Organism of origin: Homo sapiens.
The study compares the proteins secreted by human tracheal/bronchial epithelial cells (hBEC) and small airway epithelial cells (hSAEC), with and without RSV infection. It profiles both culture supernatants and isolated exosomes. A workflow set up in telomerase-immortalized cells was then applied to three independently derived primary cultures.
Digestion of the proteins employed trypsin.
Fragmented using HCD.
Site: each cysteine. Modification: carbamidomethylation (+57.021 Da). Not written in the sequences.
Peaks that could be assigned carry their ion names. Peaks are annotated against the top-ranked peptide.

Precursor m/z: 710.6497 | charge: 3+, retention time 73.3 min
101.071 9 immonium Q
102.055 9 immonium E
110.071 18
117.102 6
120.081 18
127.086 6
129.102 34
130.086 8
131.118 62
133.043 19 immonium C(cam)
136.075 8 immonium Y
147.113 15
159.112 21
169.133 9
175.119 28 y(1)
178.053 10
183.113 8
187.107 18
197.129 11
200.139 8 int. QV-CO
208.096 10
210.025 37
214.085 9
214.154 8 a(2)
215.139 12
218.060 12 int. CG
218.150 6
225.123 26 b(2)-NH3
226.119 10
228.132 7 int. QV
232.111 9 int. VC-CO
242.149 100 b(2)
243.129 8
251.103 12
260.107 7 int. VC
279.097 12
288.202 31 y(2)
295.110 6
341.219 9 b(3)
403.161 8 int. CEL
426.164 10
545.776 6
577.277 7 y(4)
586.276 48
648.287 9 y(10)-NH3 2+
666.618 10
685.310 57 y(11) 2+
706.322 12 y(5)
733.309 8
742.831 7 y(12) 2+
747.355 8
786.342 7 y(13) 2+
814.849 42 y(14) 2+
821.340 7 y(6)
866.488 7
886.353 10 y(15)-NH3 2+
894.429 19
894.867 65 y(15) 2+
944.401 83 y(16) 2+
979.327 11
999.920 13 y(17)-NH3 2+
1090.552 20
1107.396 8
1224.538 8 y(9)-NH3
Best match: LQVCGSDGATYRDECELR selected as M+1 (0.90)
Modifications: only the fixed ones
Chemical formula: C85H137N27O33S2
Share of listed intensity explained: 55%
Protein: Follistatin-related protein 3 (FSTL3, O95633)
Position in protein: 132-149
Measured neutral mass: 2128.927 Da (M+1 peak)